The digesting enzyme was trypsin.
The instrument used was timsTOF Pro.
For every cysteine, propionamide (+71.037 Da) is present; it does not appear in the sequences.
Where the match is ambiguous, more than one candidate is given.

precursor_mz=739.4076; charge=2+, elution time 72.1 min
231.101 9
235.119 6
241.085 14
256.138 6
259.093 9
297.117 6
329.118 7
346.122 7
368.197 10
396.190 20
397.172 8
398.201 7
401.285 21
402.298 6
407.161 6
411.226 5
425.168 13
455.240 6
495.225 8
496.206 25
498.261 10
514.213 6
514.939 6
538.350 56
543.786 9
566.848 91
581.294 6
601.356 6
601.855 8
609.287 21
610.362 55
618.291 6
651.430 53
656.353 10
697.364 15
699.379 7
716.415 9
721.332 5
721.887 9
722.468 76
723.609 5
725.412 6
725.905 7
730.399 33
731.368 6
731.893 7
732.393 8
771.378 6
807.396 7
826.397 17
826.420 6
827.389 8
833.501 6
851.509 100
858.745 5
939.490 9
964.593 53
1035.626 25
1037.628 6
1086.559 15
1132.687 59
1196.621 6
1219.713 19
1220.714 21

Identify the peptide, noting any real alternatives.
EESPAIEAIHLLR
Posterior probability: 99%

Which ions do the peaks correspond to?
a2 231.101, b2-H2O 241.085, b2 259.093, b3 346.122, y3 401.285, int. PAIE 411.226, b4-H2O 425.168, b5-H2O 496.206, b5 514.213, y4 538.350, y10^2+ 566.848, y11-H2O^2+ 601.356, y11-NH3^2+ 601.855, b6-H2O 609.287, y11^2+ 610.362, y5 651.430, y6 722.468, parent-H2O^2+ 730.399, b8 827.389, y7-H2O 833.501, y7 851.509, y8 964.593, y9 1035.626, y10 1132.687, y11 1219.713, y11 isotope 1220.714

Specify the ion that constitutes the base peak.
m/z 851.509: y7, the last 7 residues (EAIHLLR), charge 1+.

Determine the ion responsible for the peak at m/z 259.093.
The peak at m/z 259.093 is the ion b2, which here means the first 2 residues (EE), charge 1+.

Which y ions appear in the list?
y3, y4, y5, y6, y7, y8, y9, y10 and y11.

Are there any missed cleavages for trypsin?
There are none.